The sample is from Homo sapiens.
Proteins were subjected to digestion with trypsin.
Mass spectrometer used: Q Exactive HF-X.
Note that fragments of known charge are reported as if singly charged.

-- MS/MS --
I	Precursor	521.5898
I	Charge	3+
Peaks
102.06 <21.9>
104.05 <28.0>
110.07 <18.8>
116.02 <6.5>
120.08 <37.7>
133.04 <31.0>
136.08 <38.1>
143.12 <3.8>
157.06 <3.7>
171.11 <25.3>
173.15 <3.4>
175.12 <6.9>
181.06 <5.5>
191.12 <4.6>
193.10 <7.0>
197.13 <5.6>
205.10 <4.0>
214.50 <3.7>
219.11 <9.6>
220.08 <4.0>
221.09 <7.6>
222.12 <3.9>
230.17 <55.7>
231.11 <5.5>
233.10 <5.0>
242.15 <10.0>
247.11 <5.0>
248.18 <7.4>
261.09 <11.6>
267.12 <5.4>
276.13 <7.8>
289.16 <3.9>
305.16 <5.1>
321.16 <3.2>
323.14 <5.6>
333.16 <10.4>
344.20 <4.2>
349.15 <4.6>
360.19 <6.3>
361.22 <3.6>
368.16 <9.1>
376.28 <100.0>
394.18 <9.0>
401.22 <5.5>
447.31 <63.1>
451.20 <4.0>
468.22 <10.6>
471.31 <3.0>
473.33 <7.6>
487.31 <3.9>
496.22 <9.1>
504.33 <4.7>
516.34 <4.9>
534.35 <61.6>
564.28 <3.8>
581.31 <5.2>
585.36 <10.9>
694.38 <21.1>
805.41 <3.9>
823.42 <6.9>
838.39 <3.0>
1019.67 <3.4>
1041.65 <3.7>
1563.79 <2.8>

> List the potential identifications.
IGAFGYMEC(cam)SAK(tmt) - firm, 99%

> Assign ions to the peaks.
376.28	y1
447.31	y2
534.35	y3
694.38	y4
823.42	y5
171.11	b2
242.15	b3
516.34	y3-18
805.41	y5-18
143.12	a2
191.12	internal AF-28
193.10	internal GY-28
205.10	internal FG
219.11	internal AF
221.09	internal GY
233.10	internal ME-28
261.09	internal ME
276.13	internal GAF
333.16	internal GAFG
368.16	internal FGY
102.06	imm. E
104.05	imm. M
120.08	imm. F
133.04	imm. C(cam)
136.08	imm. Y
230.17	cleaved tag

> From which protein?
Transforming protein RhoA (RHOA, P61586), residues 151 to 162.

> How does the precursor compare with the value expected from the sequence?
The calculated value is m/z 521.5897, and the resulting error is +0.3 ppm.

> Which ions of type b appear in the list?
b2 and b3.

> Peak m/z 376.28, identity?
m/z 376.28 = y1; the last residue (K), charge 1+.